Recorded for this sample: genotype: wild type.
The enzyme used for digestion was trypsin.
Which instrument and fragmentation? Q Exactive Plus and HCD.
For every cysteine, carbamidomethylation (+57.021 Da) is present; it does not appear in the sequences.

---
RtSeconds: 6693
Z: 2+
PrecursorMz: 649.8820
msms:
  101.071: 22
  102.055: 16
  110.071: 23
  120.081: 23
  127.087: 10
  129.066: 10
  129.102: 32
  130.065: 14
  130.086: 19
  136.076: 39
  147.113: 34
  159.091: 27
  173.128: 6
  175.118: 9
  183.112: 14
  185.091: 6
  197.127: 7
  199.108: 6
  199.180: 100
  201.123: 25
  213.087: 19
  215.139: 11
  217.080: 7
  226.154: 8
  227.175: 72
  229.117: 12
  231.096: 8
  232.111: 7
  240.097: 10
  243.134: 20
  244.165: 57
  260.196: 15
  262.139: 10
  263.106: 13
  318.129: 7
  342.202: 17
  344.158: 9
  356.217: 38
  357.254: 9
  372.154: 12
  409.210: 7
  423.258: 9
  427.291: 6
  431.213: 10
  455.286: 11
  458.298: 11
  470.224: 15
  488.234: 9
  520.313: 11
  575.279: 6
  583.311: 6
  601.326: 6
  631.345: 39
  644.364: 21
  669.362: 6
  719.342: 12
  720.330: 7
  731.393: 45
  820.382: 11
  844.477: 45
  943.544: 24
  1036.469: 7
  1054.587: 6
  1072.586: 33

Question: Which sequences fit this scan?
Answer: LLEVLSGETLPK (confidence 99%)

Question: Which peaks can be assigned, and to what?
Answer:
Imm-E	102.055
y1-H2O	129.102
y1-NH3	130.086
y1	147.113
internal-LS-CO	173.128
internal-LS-H2O	183.112
internal-TL-H2O	197.127
a2	199.180
internal-LS	201.123
internal-ET-H2O	213.087
internal-TL	215.139
y2-H2O	226.154
b2	227.175
internal-EV	229.117
internal-ET	231.096
internal-LE	243.134
y2	244.165
internal-LEV	342.202
b3	356.217
a4	427.291
b4	455.286
y4	458.298
y6	644.364
y7	731.393
y8	844.477
y9	943.544
y10	1072.586

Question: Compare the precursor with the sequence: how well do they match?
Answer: m/z (calc) = 649.8819; error = +0.1 ppm.

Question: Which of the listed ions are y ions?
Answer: y1, y2, y4, y6, y7, y8, y9 and y10.